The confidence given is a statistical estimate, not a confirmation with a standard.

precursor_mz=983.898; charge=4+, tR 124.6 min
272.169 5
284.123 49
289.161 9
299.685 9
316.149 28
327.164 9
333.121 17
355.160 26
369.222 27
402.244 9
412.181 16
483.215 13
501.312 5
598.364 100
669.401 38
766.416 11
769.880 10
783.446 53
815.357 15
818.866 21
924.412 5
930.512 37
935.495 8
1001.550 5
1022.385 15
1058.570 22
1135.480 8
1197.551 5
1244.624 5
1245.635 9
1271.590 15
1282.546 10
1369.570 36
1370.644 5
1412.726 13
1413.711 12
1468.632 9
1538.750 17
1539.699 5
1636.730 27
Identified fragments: y2 at 289.16, y3 at 402.24, y4 at 501.31, y5 at 598.36, y5^2+ at 299.69, y6 at 669.40, y7 at 783.45, y8 at 930.51, y9 at 1001.55, y10 at 1058.57, y12 at 1244.62, y14 at 1412.73, y7-NH3 at 766.42, int. PAD at 284.12, int. APAD at 355.16, int. PADAG at 412.18, int. PADAGA at 483.22
Assignment: GVNFAEEPMHS(+79.97)DS(+79.97)EDGEEEEAAPADAGAFNAPVINR, probability 90%
Modified residues: phosphorylation on S11 and phosphorylation on S13 | Calculated monoisotopic mass: 3931.5558 Da | Share of listed intensity explained: 57% | Cleavages seen: 11 of 35 | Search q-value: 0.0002 | Order not fixed by the main ion series: G1-A22, P23-A24, D25-A26, N35-R36

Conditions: Species listed for the study: Macaca mulatta and Rattus norvegicus. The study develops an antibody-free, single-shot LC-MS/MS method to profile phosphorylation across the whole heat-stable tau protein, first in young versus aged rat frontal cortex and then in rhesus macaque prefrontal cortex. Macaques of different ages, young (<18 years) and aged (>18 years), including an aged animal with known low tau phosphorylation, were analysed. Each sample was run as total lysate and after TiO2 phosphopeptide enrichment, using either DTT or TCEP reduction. Conditions of this sample: material: dorsolateral prefrontal cortex; time: 15.5 years of age; age group: young; extract: heat-stable fraction, TiO2 phosphopeptide enrichment. Proteins were cut into peptides with trypsin. Mass spectrometer: Q Exactive.